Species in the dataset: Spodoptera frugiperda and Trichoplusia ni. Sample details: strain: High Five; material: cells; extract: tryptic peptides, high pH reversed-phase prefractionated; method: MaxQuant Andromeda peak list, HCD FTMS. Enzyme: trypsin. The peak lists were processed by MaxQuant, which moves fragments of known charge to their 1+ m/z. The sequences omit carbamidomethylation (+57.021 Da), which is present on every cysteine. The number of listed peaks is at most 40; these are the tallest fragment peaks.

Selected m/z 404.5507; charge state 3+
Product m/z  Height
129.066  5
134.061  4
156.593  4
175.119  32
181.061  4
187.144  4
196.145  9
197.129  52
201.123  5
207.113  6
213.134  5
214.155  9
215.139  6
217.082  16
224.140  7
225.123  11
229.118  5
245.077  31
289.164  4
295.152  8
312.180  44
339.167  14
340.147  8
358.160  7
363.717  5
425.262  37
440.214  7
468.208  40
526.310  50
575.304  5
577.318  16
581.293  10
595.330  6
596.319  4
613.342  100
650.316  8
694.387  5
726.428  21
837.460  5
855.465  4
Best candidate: QLDELSTIHR
Confidence: 0.99
Not ruled out: nothing close
Modified residues: none
Chemical formula: C51H86N16O18
Theoretical neutral mass: 1210.6306 Da
Mass error: -0.3 ppm
Residues the ladder does not order: Q1-D3
Ions assigned:
ion	m/z
y2(2+)	156.59
y1	175.12
internal TI-28	187.14
internal TI-18	197.13
internal LS	201.12
y3(2+)	213.13
a2	214.16
internal TI	215.14
internal DE-28	217.08
b2-18	224.14
b2-17	225.12
internal LD	229.12
internal DE	245.08
y2-17	295.15
y2	312.18
b3-18	339.17
b3-17	340.15
internal LDE	358.16
y6(2+)	363.72
y3	425.26
b4-18	468.21
y4	526.31
b5-18	581.29
y5-18	595.33
y5-17	596.32
y5	613.34
y6	726.43
y7-18	837.46
y7	855.47